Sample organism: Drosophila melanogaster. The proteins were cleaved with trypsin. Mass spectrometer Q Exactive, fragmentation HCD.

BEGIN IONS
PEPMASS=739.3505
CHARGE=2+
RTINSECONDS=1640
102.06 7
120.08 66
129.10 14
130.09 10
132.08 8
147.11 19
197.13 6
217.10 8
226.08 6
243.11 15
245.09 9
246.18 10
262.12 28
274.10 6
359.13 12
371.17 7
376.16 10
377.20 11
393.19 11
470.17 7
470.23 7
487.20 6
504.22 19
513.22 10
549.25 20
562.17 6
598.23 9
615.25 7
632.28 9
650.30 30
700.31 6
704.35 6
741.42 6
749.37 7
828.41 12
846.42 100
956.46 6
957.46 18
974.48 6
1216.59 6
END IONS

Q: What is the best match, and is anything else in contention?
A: FNNQQPVTGDTEK
Certainty: 99%

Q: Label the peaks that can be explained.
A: imm(E) = 102.06; imm(F) = 120.08; y1-H2O = 129.10; y1-NH3 = 130.09; y1 = 147.11; internal PV = 197.13; internal NQ = 243.11; b2-NH3 = 245.09; b2 = 262.12; internal TGD = 274.10; b3-NH3 = 359.13; internal NQQ = 371.17; b3 = 376.16; y3 = 377.20; internal PVTGD = 470.23; b4-NH3 = 487.20; b4 = 504.22; y5 = 549.25; b5-NH3 = 615.25; b5 = 632.28; y6 = 650.30; y7 = 749.37; b7 = 828.41; y8 = 846.42; y9-H2O = 956.46; y9-NH3 = 957.46; y9 = 974.48; y11 = 1216.59

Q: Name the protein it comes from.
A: Poly [ADP-ribose] polymerase (Parp, P35875), residues 256 to 268.

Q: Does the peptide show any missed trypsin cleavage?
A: Zero missed sites.

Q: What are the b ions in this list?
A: b2, b3, b4, b5 and b7.

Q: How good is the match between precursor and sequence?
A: Against the calculated m/z of 739.3495, the error is +1.3 ppm.